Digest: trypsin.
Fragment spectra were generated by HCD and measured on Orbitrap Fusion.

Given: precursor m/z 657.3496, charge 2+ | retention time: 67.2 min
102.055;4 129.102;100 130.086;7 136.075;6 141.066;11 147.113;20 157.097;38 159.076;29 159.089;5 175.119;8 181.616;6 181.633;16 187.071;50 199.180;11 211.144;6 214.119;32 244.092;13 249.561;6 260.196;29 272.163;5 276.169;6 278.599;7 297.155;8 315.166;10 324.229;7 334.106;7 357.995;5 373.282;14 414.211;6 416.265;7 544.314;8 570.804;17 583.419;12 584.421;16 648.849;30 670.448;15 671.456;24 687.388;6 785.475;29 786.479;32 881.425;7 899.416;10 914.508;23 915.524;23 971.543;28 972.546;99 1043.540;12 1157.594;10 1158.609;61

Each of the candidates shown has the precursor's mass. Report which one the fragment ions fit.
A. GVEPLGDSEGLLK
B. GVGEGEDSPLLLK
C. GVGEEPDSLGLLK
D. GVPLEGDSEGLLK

GVGEGEDSPLLLK, choice B. In terms of matched b and y ions, the counts are 5 for A, 11 for B, 7 for C and 5 for D.

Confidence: almost certain, 99%
Ion assignments: 147.113 -> y1; 260.196 -> y2; 373.282 -> y3; 583.419 -> y5; 670.448 -> y6; 785.475 -> y7; 914.508 -> y8; 971.543 -> y9; 1157.594 -> y11; 157.097 -> b2; 214.119 -> b3; 130.086 -> y1-NH3; 129.102 -> a2; 648.849 -> p-NH3^2+; 159.076 -> internal GE-CO; 187.071 -> internal GE; 211.144 -> internal PL; 244.092 -> internal GEG; 324.229 -> internal PLL; 102.055 -> immonium E